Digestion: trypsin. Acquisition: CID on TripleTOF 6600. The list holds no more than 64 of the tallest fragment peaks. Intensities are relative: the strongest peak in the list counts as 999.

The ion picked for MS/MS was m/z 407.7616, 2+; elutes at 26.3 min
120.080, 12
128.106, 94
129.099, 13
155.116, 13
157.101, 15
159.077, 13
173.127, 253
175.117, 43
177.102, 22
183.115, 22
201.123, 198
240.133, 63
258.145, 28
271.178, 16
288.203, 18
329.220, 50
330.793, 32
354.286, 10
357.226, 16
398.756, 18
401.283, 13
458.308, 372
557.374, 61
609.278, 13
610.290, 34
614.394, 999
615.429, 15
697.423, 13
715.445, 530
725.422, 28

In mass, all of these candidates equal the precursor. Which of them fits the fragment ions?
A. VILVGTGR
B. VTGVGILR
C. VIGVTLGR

Candidate B, VTGVGILR. The b and y ion matches total 2 for A, 9 for B and 2 for C.

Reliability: 99%
Fragment matches:
- y1, 175.12
- y2, 288.20
- y3, 401.28
- y4, 458.31
- y5, 557.37
- y6, 614.39
- y7, 715.45
- b2, 201.12
- b3, 258.15
- y2-NH3, 271.18
- y7-H2O, 697.42
- b2-H2O, 183.12
- b3-H2O, 240.13
- a2, 173.13
- parent-H2O²⁺, 398.76
- int. TG, 159.08